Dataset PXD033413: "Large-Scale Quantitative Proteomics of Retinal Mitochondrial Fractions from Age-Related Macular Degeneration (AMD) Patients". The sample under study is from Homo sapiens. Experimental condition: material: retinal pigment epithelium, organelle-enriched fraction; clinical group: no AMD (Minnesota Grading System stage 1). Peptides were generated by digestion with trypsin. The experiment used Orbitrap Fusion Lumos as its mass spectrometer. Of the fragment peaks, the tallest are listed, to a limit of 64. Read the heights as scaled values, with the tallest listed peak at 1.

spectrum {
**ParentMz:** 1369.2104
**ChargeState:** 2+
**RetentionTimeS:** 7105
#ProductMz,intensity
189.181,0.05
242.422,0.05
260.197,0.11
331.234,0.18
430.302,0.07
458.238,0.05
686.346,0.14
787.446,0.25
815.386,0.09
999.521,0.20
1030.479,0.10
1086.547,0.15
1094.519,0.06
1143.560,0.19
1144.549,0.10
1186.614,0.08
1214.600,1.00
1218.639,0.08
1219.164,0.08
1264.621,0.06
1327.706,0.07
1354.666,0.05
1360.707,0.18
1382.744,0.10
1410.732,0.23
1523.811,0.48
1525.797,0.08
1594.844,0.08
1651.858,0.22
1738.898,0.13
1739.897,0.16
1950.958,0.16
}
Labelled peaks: y2 +LK (260.20) | y3 +A (331.23) | y4 +V (430.30) | y7 +GNW (787.45) | y9 +PD (999.52) | y10 +S (1086.55) | y12 +LQ (1327.71) | y15 +APV (1594.84) | y22^2 (1218.64) | b4 (458.24) | b6 +LD (686.35) | b7 +E (815.39) | b9 +TN (1030.48) | b10 +L (1143.56) | b11 +A (1214.60) | b13 +PV (1410.73) | b14 +L (1523.81) | b15 +Q (1651.86) | b16 +S (1738.90) | b18 +PD (1950.96) | precursor-NH3^2 (1360.71) | b16 M+1 (1739.90)
Candidate: SVDRLDETNLAPVLQSPDGNWVALK (confidence 0.99)
PTMs: none | Molecular formula: C120H193N33O40 | Calculated mass: 2736.4083 Da | Bond coverage: 15 of 24 | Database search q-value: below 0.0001 | Observed mass: 2736.406 Da | Stretches of unproven order: S1-D3, L5-D6, T8-N9, P12-V13, P17-D18, G19-W21, L24-K25